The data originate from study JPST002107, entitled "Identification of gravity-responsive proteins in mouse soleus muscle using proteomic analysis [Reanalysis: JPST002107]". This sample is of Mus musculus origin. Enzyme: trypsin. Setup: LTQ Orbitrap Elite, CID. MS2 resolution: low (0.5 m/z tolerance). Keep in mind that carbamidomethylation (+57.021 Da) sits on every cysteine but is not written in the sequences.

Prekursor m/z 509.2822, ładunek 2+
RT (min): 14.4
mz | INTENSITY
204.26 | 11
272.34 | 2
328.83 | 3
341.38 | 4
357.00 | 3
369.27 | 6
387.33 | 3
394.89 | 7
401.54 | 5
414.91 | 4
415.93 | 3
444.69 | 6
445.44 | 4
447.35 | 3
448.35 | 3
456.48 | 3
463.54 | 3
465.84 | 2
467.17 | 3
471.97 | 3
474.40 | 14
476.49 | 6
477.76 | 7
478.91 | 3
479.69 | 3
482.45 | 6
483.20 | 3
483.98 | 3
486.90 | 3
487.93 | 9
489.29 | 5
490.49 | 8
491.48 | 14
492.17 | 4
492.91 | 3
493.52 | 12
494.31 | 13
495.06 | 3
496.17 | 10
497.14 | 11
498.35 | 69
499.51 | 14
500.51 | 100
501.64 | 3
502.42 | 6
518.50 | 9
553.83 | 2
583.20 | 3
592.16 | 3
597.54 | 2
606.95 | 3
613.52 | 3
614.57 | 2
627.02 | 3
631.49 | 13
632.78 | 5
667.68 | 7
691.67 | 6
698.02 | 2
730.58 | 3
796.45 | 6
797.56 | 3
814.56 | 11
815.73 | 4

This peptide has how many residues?
10 residues in total.

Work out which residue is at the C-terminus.
Lysine, written K.

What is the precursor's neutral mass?
In daltons, 1016.550, from (m/z − 1.00728) × 2.

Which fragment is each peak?
204.26 is y_2, 369.27 is b_4-H2O, 387.33 is b_4, 447.35 is y_4, 482.45 is b_5-H2O, 500.51 is precursor-H2O++, 518.50 is y_5, 613.52 is y_6-H2O, 631.49 is y_6, 730.58 is y_7, 796.45 is b_8-H2O, 814.56 is b_8, 815.73 is b_8 isotope

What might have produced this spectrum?
ESAVIAKDGK, secure

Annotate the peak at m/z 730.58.
m/z 730.58 is due to y_7, that is, the last 7 residues (VIAKDGK), charge 1+.

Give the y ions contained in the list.
y2, y4, y5, y6 and y7.

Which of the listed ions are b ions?
b4 and b8.